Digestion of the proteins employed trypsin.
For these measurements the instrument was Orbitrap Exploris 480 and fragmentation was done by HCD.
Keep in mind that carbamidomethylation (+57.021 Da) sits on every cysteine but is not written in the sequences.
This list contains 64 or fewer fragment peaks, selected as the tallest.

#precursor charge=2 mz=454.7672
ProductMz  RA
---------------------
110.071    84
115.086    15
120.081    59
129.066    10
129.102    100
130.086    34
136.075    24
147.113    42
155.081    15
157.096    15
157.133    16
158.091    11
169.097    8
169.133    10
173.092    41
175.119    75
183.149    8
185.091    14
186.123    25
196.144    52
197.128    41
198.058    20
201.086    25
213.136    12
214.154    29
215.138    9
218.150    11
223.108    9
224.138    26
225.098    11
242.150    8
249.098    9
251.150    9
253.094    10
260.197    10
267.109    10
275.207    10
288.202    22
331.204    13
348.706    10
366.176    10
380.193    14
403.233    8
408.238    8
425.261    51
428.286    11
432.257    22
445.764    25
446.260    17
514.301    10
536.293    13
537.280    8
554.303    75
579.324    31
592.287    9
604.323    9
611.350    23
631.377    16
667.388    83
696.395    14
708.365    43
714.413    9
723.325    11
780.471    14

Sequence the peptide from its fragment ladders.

The precursor ion (m/z 454.7672, charge 2+) has a neutral mass of 907.520 Da.

Take water plus a proton (19.018) as the start and read the y series from the C-terminus:
y1 175.119: +156.101 = R
y2 288.202: +113.083 = L/I
y3 425.261: +137.059 = H
y4 554.303: +129.042 = E
y5 667.388: +113.085 = L/I
y6 780.471: +113.083 = L/I
Gap between the last y ion and the whole peptide (MH+): 128.06 = Q

The spectrum is assigned to QLIEHLR, calculated mass 907.524 Da. The ladders do not distinguish L from I.

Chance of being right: 99%
Identified fragments:
- y1, 175.12
- y2, 288.20
- y3, 425.26
- y4, 554.30
- y5, 667.39
- y6, 780.47
- b2, 242.15
- y1-NH3, 158.09
- y3-NH3, 408.24
- y4-H2O, 536.29
- y4-NH3, 537.28
- b2-H2O, 224.14
- a2, 214.15
- p-H2O^2+, 445.76
- p-NH3^2+, 446.26
- internal IEH, 380.19
- imm(H), 110.07